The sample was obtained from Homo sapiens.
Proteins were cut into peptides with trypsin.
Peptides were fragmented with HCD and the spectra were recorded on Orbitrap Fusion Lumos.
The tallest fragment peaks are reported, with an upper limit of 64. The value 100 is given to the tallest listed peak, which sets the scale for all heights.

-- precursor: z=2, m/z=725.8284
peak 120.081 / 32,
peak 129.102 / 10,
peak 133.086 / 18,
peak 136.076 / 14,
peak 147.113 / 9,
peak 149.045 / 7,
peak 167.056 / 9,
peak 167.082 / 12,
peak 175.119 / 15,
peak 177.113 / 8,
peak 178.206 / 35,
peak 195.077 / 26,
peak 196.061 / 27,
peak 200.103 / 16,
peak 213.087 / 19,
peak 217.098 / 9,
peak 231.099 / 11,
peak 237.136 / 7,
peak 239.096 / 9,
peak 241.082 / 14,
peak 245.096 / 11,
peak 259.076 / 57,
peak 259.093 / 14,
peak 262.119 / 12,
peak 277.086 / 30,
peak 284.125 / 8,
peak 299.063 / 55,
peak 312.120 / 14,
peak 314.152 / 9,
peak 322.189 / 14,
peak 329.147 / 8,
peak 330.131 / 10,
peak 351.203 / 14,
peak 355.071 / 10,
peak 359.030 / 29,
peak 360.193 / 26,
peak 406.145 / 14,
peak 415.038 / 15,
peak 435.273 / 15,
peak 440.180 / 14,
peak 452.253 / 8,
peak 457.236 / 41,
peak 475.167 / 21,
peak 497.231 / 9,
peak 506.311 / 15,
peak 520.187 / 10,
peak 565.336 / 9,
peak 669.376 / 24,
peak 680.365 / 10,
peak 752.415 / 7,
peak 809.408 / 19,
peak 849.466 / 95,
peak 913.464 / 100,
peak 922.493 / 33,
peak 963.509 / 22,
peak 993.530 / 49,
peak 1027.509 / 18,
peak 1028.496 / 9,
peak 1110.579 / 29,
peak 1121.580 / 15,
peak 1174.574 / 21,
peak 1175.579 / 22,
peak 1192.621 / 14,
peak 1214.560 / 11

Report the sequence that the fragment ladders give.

The neutral mass of the precursor (m/z 725.8284, 2+) is 1449.642 Da.

y-ion ladder, read starting at the C-terminus, from H2O plus a proton (19.018):
y1 175.119: +156.101 = R
y2 322.189: +147.070 = F
y3 435.273: +113.084 = L/I
y4 506.311: +71.038 = A
y5 669.376: +163.065 = Y
y7 913.464: +244.088 = a gap that fits D + E, or M(+15.99) + P (order open)
y8 1027.509: +114.045 = N
y9 1174.574: +147.065 = F
Step from the final y ion to the whole peptide (MH+): 276.08 = a gap that fits E + M(+15.99) (order open)

These singly charged ions give only part of the sequence: <276.08>FN<244.088>YALFR. I and L are not distinguished.

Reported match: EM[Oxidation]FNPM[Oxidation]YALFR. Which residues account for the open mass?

276.08 = EM[Oxidation] (calculated 276.078)
244.088 = PM[Oxidation] (calculated 244.088)
The whole peptide comes to 1449.642 Da, against 1449.642 measured.

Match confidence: secure, 99%
Ion assignments: {"175.119": "y1", "322.189": "y2", "435.273": "y3", "506.311": "y4", "669.376": "y5", "913.464": "y7", "457.236": "y7^2", "1027.509": "y8", "1174.574": "y9", "277.086": "b2", "752.415": "y6-CH4SO", "849.466": "y7-CH4SO", "963.509": "y8-CH4SO", "1110.579": "y9-CH4SO", "213.087": "b2-CH4SO", "259.076": "b2-H2O", "406.145": "b3-H2O", "520.187": "b4-H2O", "120.081": "imm. F", "136.076": "imm. Y", "1175.579": "y9 M+1"}